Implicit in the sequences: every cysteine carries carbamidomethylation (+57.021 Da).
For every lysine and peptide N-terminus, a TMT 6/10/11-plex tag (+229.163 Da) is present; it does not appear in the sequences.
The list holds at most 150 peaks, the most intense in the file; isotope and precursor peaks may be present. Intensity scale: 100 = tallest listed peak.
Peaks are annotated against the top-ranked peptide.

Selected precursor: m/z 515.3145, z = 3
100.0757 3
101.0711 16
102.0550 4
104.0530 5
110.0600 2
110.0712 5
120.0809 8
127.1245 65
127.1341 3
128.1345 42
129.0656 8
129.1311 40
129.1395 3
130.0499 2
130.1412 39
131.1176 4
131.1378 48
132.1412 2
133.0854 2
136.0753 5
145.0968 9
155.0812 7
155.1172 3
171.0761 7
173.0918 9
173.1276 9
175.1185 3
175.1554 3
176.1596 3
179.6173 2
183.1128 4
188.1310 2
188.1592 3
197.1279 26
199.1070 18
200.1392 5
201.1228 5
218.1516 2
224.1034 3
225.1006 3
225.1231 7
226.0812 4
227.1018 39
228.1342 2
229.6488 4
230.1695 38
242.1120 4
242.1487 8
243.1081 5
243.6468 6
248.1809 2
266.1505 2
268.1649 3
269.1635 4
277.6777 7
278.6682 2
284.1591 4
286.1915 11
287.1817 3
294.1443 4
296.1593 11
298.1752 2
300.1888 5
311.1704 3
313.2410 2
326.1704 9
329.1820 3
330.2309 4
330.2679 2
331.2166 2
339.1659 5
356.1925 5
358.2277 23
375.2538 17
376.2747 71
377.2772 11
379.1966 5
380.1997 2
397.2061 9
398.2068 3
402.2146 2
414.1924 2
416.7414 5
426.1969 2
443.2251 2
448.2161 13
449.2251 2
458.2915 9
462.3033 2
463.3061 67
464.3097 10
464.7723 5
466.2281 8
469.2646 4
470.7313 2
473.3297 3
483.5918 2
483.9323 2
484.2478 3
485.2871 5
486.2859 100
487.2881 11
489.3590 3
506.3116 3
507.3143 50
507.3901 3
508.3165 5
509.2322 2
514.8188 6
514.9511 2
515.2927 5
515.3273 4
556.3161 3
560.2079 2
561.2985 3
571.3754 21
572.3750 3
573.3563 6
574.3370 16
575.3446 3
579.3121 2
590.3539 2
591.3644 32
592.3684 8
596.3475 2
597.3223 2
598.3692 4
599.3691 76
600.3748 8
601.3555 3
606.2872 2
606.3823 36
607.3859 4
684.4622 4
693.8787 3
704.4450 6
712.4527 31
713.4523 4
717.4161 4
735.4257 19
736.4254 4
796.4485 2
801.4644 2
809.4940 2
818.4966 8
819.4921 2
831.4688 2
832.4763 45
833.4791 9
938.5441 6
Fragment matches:
y1: 376.27
y2: 507.31
y3: 606.38
y4: 735.43
y5: 832.48
y5++: 416.74
b1: 358.23
b2: 486.29
b3: 599.37
b4: 712.45
b6: 938.54
y4-H2O: 717.42
y6-NH3++: 464.77
a1: 330.23
a2: 458.29
a3: 571.38
a4: 684.46
PE-CO internal: 199.11
PE internal: 227.10
QI internal: 242.15
PEV internal: 326.17
immonium Q: 101.07
immonium E: 102.06
immonium M: 104.05
intact tag: 230.17
tag reporter: 127.12
tag reporter: 127.13
tag reporter: 128.13
tag reporter: 129.13
tag reporter: 129.14
tag reporter: 130.14
tag reporter: 131.14
tag reporter M+1: 132.14
y1 M+1: 377.28
b2 M+1: 487.29
y2 M+1: 508.32
a3 M+1: 572.38
b3 M+1: 600.37
y3 M+1: 607.39
b4 M+1: 713.45
y4 M+1: 736.43
y5 M+1: 833.48
Sequence: QQILPEVMK
Confidence: 0.99
Close rivals: n/a
Modifications: only the fixed ones
Formula: C64[13C]8H124N14[15N]2O18S
Calculated monoisotopic mass: 1542.9209 Da
Precursor error: +0.5 ppm
Matched intensity: 62%
Bonds covered: 8 of 8
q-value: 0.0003
Taxon: Gallus gallus
Neutral mass: 1542.922 Da

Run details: Taxonomy: Gallus gallus. The protein sample was treated with trypsin for digestion. Which instrument and fragmentation? Q Exactive Plus and HCD.